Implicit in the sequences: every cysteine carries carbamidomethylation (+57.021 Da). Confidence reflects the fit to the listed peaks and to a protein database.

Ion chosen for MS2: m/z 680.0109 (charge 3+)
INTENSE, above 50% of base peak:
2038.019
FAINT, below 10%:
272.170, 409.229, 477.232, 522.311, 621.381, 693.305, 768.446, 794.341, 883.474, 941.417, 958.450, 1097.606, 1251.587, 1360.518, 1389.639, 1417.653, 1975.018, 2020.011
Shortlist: {"M(+15.99)ERPYTFK(+86.04)DFVLHPR": "90%"}
Modified residues: oxidation on M1 and hydroxyisobutyrylation on K8
Chemical formula: C94H140N24O25S
Theoretical neutral mass: 2037.0142 Da
Mass error: -1.6 ppm
Bonds covered: 9 of 14
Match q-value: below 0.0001
Source protein: E3 ubiquitin-protein ligase NEDD4 (Nedd4, P46935)
Residues: 179-193
Taxon: Mus musculus
Precursor neutral mass: 2037.011 Da
Order taken from the database: M1-Y5, P14-R15
Annotation: y2 272.170; y3 409.229; y4 522.311; y5 621.381; b5 693.305; y6 768.446; b6 794.341; y7 883.474; b7 941.417; y8 1097.606; a10 1389.639; b10 1417.653; precursor 2038.019

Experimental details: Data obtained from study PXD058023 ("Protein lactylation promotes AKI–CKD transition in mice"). The biological source of the sample is Mus musculus. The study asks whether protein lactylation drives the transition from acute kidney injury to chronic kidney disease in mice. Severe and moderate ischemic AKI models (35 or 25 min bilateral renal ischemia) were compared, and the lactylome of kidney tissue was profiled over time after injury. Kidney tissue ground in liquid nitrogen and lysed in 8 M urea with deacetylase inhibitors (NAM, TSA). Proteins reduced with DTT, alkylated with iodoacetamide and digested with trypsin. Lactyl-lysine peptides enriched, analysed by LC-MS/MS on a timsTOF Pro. Experimental condition: material: kidney. Proteins were cut into peptides with trypsin. Note that the instrument was timsTOF Pro. These are deconvoluted peaks, so an ion of higher charge, the precursor included, can appear at its 1+ m/z.